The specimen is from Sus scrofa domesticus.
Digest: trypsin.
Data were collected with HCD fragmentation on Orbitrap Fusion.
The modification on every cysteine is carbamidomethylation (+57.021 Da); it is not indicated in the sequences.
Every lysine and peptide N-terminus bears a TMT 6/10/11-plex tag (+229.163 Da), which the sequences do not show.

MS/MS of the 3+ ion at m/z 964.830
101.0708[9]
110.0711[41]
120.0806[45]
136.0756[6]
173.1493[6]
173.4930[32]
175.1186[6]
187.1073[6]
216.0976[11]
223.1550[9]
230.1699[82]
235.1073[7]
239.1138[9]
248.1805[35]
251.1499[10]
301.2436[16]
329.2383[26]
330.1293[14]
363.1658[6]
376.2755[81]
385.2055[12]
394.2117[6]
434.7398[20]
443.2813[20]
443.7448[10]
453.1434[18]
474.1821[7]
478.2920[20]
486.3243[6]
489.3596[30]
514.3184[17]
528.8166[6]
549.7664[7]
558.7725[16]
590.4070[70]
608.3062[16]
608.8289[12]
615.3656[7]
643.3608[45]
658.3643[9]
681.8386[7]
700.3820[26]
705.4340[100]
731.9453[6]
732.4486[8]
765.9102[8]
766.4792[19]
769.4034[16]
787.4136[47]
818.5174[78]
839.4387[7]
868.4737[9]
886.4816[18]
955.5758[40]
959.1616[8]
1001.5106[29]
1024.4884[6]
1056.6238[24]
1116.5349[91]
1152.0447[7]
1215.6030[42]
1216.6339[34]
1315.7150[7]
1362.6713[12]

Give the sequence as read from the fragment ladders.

For precursor m/z 964.830 and charge 3+: neutral mass 2891.468 Da.

y series | from C-terminus | start H2O + H+ (19.018):
y1 376.2755: +357.2577 = K(+229.16)
y2 489.3596: +113.0841 = L/I
y3 590.4070: +101.0474 = T
y4 705.4340: +115.0270 = D
y5 818.5174: +113.0834 = L/I
y6 955.5758: +137.0584 = H
y7 1056.6238: +101.0480 = T
y9 1315.7150: +259.0912 = a gap that fits C(+57.02) + V, or M + Q (order open)
Taking the last y ion from MH+ leaves 1576.76 = residues left unassigned

With a proton (1.007) as the starting point, the b ladder from the N-terminus reads:
b1 329.2383: +328.2310 = V with the terminal +229.16
b2 443.2813: +114.0430 = N
b3 514.3184: +71.0371 = A
b4 643.3608: +129.0424 = E
b5 700.3820: +57.0212 = G
b6 787.4136: +87.0316 = S
b7 886.4816: +99.0680 = V
b8 1001.5106: +115.0290 = D
b9 1116.5349: +115.0243 = D
b10 1215.6030: +99.0681 = V
b11 1362.6713: +147.0683 = F

b 1362.6713 plus y 1315.7150 differs from the neutral mass plus two protons by 215.10 = a gap that fits N + T, or Q + S (order open)

Partial sequence: VNAEGSVDDVF[215.10 Da][259.0912 Da]THLDTLK. Any L could be I.

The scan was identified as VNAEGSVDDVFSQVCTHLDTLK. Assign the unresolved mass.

215.10 = SQ (calculated 215.091)
259.0912 = VC[Carbamidomethyl] (calculated 259.099)
Whole peptide: calculated 2891.474 Da, measured 2891.468.

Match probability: 0.99
Peaks accounted for: 705.43 = y4, 1116.53 = b9, 230.17 = whole tag, 376.28 = y1, 818.52 = y5, 590.41 = y3, 787.41 = b6, 120.08 = immonium F, 643.36 = b4, 1215.60 = b10, 110.07 = immonium H, 955.58 = y6, 489.36 = y2, 1001.51 = b8, 700.38 = b5, 329.24 = b1, 1056.62 = y7, 478.29 = y6^2+, 443.28 = b2, 886.48 = b7, 514.32 = b3, 301.24 = a1, 769.40 = b6-H2O, 330.13 = internal VDD, 608.83 = y8^2+, 1362.67 = b11, 216.10 = internal SQ, 251.15 = internal HL, 101.07 = immonium Q, 239.11 = internal TH, 658.36 = y9^2+, 223.16 = internal HL-CO, 868.47 = b7-H2O, 765.91 = y11^2+, 959.16 = precursor-NH3^3+, 1315.72 = y9, 1152.04 = b19^2+, 615.37 = a4, 235.11 = internal FS, 839.44 = y12^2+, 187.11 = internal SV, 528.82 = y7^2+, 486.32 = a3, 363.17 = internal FSQ